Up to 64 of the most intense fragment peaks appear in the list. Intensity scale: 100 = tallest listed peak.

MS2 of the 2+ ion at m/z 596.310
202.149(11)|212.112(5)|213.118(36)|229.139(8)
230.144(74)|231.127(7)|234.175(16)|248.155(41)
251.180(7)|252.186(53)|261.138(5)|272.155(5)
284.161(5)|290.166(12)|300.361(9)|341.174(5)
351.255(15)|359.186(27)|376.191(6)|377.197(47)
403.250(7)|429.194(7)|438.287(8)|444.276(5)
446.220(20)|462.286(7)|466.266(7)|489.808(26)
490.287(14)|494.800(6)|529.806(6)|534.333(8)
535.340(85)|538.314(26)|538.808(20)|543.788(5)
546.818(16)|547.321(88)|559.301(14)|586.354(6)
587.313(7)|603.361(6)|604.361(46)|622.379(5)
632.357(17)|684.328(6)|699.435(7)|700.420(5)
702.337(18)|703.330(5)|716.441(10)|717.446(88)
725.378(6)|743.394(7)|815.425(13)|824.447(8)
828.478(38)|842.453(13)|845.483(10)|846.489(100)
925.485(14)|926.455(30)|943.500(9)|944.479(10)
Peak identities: 252.186 [y2], 351.255 [y3], 438.287 [y4], 535.340 [y5], 702.337 [y6], 815.425 [y7], 248.155 [b2], 377.197 [b3], 490.287 [b4], 234.175 [y2-H2O], 604.361 [y6-H3PO4], 684.328 [y6-H2O], 717.446 [y7-H3PO4], 846.489 [y8-H3PO4], 926.455 [y8-H2O], 489.808 [y9-H3PO4²⁺], 230.144 [b2-H2O], 231.127 [b2-NH3], 359.186 [b3-H2O], 559.301 [b5-H3PO4], 743.394 [b7-H3PO4], 842.453 [b8-H3PO4], 943.500 [b9-H3PO4], 462.286 [a4], 547.321 [prec-H3PO4²⁺], 587.313 [prec-H2O²⁺], 284.161 [internal PSV]
Top hit: DK[Label:2H(4)]EIS[Phospho]PSVTK[Label:2H(4)]
Probability correct: 0.99
Intensity explained: 69%
Cleavages seen: 7 of 9
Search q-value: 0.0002
Source protein: RING1 and YY1-binding protein (RYBP, Q8N488)
Organism: Homo sapiens

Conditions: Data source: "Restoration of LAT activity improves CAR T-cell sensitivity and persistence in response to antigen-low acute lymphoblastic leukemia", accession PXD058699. Biological source: Homo sapiens. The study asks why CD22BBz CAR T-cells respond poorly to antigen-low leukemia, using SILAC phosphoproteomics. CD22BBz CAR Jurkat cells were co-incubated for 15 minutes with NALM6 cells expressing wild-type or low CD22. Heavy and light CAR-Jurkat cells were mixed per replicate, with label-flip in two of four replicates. Sample details: strain: Jurkat (CD22BBz CAR clone) co-incubated with NALM6; material: cells; time: 15 min co-incubation; extract: phosphopeptides (TiO2 and Fe-NTA enrichment); fraction: high pH fraction 6. The digestion used trypsin. The spectra come from Q Exactive HF-X, and fragmentation was by HCD.